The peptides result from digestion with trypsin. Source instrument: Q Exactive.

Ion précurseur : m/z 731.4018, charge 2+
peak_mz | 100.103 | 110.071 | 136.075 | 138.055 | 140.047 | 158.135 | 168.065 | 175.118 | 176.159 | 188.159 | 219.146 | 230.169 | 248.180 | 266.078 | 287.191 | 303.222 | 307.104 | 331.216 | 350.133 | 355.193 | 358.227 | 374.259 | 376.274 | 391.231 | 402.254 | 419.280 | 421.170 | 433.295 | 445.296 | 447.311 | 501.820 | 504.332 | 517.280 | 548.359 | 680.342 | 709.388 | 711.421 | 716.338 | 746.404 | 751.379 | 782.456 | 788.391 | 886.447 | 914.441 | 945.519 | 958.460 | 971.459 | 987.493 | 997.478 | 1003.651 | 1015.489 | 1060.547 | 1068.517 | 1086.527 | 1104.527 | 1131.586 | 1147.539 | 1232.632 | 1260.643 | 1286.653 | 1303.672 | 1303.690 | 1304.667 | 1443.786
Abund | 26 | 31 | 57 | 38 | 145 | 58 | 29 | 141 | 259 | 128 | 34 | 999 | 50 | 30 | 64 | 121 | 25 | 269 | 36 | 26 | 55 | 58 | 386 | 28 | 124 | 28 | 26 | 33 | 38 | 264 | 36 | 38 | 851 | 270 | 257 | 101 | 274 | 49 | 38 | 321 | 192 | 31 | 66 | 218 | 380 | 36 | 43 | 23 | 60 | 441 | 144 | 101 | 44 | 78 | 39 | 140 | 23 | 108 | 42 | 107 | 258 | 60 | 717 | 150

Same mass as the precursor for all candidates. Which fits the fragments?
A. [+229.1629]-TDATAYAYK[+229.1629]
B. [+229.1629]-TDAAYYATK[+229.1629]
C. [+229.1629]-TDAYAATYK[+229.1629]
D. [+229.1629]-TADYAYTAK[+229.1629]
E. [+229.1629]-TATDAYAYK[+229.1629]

D; [+229.1629]-TADYAYTAK[+229.1629]. In terms of matched b and y ions, the counts are 6 for A, 10 for B, 10 for C, 16 for D and 6 for E.

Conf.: 99%
Identified fragments: 376.274 = y1 | 447.311 = y2 | 548.359 = y3 | 711.421 = y4 | 782.456 = y5 | 945.519 = y6 | 1060.547 = y7 | 1131.586 = y8 | 331.216 = b1 | 402.254 = b2 | 517.280 = b3 | 680.342 = b4 | 751.379 = b5 | 914.441 = b6 | 1015.489 = b7 | 1086.527 = b8 | 997.478 = b7-H2O | 1068.517 = b8-H2O | 303.222 = a1 | 374.259 = a2 | 886.447 = a6 | 987.493 = a7 | 350.133 = internal ADY | 421.170 = internal ADYA | 136.075 = imm Y | 230.169 = intact tag